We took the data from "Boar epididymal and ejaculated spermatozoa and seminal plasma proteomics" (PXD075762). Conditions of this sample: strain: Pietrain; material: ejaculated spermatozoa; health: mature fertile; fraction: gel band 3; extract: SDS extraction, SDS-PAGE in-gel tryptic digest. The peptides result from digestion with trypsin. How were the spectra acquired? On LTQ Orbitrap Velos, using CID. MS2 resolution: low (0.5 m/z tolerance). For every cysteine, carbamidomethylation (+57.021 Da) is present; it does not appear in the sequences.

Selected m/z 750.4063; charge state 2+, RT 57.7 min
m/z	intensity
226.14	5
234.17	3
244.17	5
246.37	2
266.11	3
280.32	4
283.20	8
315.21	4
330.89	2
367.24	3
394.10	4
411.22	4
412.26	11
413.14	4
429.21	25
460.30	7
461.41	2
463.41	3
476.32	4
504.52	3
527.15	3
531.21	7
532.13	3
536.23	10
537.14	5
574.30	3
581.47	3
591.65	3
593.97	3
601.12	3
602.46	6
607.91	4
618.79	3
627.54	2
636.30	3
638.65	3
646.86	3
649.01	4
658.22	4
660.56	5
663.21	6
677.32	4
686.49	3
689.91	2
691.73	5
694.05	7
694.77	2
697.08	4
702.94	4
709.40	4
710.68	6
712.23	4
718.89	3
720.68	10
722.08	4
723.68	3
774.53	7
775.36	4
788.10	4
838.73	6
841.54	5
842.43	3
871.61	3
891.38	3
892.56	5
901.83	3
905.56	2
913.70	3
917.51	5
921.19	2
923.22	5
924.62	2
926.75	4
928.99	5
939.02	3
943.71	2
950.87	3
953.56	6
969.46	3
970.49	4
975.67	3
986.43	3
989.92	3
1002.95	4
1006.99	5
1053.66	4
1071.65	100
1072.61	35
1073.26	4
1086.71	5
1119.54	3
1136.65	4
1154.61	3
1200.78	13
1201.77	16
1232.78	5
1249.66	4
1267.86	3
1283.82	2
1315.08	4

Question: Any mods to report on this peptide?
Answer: No, none.

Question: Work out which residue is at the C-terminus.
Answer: Lysine (K)

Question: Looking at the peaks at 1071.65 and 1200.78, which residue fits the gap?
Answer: The gap comes to 129.13. The residue that fits is glutamate (E), residue mass 129.04.

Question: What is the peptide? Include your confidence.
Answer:
1. NANEPSLNSIILSK - 99%

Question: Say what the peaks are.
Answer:
mz,ion
1071.65,y10
1072.61,y10 M+1
429.21,b4
1200.78,y11
412.26,b4-NH3
536.23,y10^2
283.20,b3-NH3
774.53,y7
460.30,y4
660.56,y6
1136.65,b11-NH3
1249.66,b12-NH3
413.14,b4-NH3 M+1
709.40,b7-NH3
1053.66,y10-H2O
775.36,y7 M+1
411.22,b4-H2O
234.17,y2
461.41,y4 M+1